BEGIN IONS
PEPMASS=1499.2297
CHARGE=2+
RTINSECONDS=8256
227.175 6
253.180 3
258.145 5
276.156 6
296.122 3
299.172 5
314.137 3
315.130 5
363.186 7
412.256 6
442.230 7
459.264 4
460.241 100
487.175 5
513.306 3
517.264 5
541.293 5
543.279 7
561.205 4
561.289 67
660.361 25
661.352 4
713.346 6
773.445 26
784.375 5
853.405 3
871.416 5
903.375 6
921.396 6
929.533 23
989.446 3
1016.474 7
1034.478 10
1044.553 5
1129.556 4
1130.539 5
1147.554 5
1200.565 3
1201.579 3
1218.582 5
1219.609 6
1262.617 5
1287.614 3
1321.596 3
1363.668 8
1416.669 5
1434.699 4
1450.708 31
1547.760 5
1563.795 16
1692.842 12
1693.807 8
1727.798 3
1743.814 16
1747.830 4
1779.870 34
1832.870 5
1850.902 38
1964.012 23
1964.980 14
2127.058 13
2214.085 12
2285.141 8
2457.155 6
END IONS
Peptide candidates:
1. ILGQEGDASYLASEISTW(+31.99)DGVIVTPSEK (confidence 0.90)
Mods: dioxidation on W18 | Elemental formula: C131H205N31O49 | Precursor error: -1.8 ppm | Intensity explained: 87% | Backbone bonds with an ion: 23 of 27 | Source protein: Interleukin enhancer-binding factor 2 (Ilf2, Q9CXY6) | Species: Mus musculus | Order not fixed by the main ion series: G3-Q4, G20-V21, E27-K28
Peak assignments:
- b2, 227.175
- y2-H2O, 258.145
- y2, 276.156
- internal PSE-H2O, 296.122
- internal LGQ, 299.172
- internal PSE, 314.137
- internal GQE, 315.130
- y3, 363.186
- b4, 412.256
- y4-H2O, 442.230
- y4, 460.241
- a5, 513.306
- b5, 541.293
- y5-H2O, 543.279
- y5, 561.289
- y6, 660.361
- b7, 713.346
- y7, 773.445
- b8, 784.375
- b9-H2O, 853.405
- b9, 871.416
- y9, 929.533
- b10-H2O, 1016.474
- b10, 1034.478
- y10, 1044.553
- b11-H2O, 1129.556
- b11-NH3, 1130.539
- b11, 1147.554
- y22^2, 1200.565
- b12-NH3, 1201.579
- b12, 1218.582
- y11, 1262.617
- b13-H2O, 1287.614
- y12, 1363.668
- b14-H2O, 1416.669
- b14, 1434.699
- y13, 1450.708
- b15, 1547.760
- y14, 1563.795
- y15, 1692.842
- y16, 1779.870
- y17-H2O, 1832.870
- y17, 1850.902
- y18, 1964.012
- y19, 2127.058
- y20, 2214.085
- y21, 2285.141
- y23, 2457.155

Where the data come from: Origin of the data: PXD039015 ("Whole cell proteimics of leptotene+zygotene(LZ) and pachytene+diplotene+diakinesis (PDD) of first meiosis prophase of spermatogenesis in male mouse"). Derived from Mus musculus. The protease here was trypsin. Recorded with HCD fragmentation (instrument: Q Exactive Plus).